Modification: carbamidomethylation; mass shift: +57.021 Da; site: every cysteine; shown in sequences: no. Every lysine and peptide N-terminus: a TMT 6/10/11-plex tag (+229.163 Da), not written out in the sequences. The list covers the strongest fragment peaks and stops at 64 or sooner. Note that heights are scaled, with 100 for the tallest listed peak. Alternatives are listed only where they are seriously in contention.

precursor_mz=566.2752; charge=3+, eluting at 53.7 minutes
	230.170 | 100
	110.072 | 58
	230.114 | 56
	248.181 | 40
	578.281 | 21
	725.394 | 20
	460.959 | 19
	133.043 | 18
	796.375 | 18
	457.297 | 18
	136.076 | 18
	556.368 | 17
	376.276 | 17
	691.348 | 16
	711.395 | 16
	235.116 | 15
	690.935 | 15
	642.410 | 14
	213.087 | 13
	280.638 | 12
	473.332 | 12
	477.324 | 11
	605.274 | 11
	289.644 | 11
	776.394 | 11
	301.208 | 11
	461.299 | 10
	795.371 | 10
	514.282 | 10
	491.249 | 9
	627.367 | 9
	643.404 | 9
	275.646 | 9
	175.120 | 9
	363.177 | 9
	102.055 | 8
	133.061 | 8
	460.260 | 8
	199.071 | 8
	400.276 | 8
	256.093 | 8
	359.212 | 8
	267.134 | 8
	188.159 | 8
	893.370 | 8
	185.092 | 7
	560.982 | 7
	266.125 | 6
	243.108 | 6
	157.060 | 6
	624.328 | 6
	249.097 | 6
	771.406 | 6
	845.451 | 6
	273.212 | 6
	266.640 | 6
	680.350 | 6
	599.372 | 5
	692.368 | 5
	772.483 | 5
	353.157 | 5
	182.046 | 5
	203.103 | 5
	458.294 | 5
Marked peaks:
mz,ion
243.108,y2 +HS
605.274,y5 +PHQ
893.370,y8 +GCA
491.249,b2 +M[Oxidation]N
578.281,b3 +S
796.375,b12^2
353.157,y3-H2O
514.282,b3-CH4SO
627.367,b4-CH4SO
110.072,immonium H
133.043,immonium C(cam)
230.170,intact tag
Proposed peptides: {"M[Oxidation]NSLLGCAPHQHS": "99%"}
Modified residues: oxidation on M1
Chemical formula: C67[13C]4H114N21[15N]O22S2
Calculated monoisotopic mass: 1695.8024 Da
Mass error: +0.8 ppm
Matched intensity: 32%
Cleavages seen: 6 of 12
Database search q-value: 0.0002
From protein: Hemopexin (HPX, Q3SZV7)
Residues: 447-459
Neutral mass: 1695.804 Da

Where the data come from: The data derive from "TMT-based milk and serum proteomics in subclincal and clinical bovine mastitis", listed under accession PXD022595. Source species: Bos taurus. BCA protein assay; 35 µg protein reduced (DTT), alkylated (IAA), acetone-precipitated, trypsin-digested; TMT sixplex labelling with pooled internal standard; DDA LC-MS/MS on Q Exactive. Sample details: material: serum. Proteins were subjected to digestion with trypsin. The instrument in this experiment was Q Exactive.